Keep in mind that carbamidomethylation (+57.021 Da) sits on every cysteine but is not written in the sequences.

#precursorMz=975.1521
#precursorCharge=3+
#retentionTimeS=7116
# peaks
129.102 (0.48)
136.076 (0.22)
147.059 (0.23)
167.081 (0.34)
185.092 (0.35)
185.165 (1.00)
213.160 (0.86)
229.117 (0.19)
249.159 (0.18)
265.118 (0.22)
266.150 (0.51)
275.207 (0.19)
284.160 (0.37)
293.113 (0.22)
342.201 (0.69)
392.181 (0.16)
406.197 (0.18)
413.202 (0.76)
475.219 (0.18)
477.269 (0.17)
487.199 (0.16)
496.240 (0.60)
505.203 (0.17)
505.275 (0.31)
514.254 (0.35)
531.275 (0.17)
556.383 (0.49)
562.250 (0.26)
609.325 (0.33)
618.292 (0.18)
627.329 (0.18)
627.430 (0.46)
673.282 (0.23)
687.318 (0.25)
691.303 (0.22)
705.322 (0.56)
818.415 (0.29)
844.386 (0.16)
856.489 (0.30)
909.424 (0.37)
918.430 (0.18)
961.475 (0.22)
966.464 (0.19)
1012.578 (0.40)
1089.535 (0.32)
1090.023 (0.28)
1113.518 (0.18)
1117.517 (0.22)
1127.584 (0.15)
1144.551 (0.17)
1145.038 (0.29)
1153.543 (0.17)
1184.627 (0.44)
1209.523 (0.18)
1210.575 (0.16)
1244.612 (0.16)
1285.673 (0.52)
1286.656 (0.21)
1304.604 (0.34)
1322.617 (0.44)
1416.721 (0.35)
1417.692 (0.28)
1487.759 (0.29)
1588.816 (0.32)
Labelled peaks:
m/z 185.17: a(2)
m/z 213.16: b(2)
m/z 342.20: b(3)
m/z 1285.67: y(13)
m/z 556.38: y(5)
m/z 129.10: y(1)-H2O
m/z 627.43: y(6)
m/z 1184.63: y(12)
m/z 1012.58: y(10)
m/z 1416.72: y(14)
m/z 1089.54: y(21) 2+
m/z 1588.82: y(16)
m/z 505.28: b(4)
m/z 856.49: y(8)
m/z 1145.04: y(22)-NH3 2+
m/z 1487.76: y(15)
m/z 136.08: Y immonium
m/z 275.21: y(2)
m/z 406.20: internal-EYL
m/z 477.27: a(4)
m/z 1153.54: y(22) 2+
m/z 1144.55: y(22)-H2O 2+
m/z 392.18: internal-VEY
m/z 1127.58: y(11)
Shortlist:
* IVEYLQSYD[-18.0106]EITAMTGDGVNDAPALKK - low
* IVEYLQS[-18.0106]YDEITAMTGDGVNDAPALKK - very low
* IVEYLQSYDE[-18.0106]ITAMTGDGVNDAPALKK - very low
Neutral mass: 2922.434 Da

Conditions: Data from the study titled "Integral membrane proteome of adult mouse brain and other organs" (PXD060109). Biological source: Mus musculus. The sample: genotype: wild type; material: skeletal muscle; extract: integral membrane fraction (carbonate-extracted); time: adult. The protease used was trypsin.